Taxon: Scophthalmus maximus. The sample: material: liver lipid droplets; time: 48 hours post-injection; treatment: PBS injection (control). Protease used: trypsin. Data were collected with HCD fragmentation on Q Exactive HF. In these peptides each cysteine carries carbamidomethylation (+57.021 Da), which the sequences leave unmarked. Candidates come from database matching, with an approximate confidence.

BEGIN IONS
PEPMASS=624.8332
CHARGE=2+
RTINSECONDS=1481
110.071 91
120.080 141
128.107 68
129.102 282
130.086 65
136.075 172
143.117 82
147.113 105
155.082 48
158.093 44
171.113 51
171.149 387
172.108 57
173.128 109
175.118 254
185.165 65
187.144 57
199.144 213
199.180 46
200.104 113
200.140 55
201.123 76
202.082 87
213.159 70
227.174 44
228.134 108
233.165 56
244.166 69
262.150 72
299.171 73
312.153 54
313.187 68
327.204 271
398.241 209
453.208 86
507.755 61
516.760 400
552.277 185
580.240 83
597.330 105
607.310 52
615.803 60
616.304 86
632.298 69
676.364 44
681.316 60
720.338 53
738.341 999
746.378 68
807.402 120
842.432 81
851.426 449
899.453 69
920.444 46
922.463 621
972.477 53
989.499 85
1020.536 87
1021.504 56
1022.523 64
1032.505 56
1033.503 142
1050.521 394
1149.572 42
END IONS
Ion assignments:
- y1 +R, 175.118
- y3 +YD, 453.208
- y4 +V, 552.277
- y5 +E, 681.316
- y6 +G, 738.341
- y7 +I, 851.426
- y8 +A, 922.463
- y9 +Q, 1050.521
- b2 +VV, 199.144
- b3 +Q, 327.204
- b4 +A, 398.241
- y1-NH3, 158.093
- y6-H2O, 720.338
- y9-H2O, 1032.505
- y9-NH3, 1033.503
- y9-H2O++, 516.760
- a2, 171.149
- internal-IG-CO, 143.117
- internal-IG, 171.113
- internal-QA-CO, 172.108
- internal-QA, 200.104
- internal-VQ-CO, 200.140
- internal-VQ, 228.134
- internal-VQA, 299.171
- internal-QAI, 313.187
- Y immonium, 136.075
Candidate peptides:
1. VVQAIGEVYDR, near certain, 99%
Modifications: none
Molecular formula: C55H89N15O18
Calculated monoisotopic mass: 1247.6510 Da
Mass error: +0.7 ppm
Backbone bonds with an ion: 8 of 10
Neutral mass: 1247.652 Da
Residues whose order the peaks leave open: Y9-D10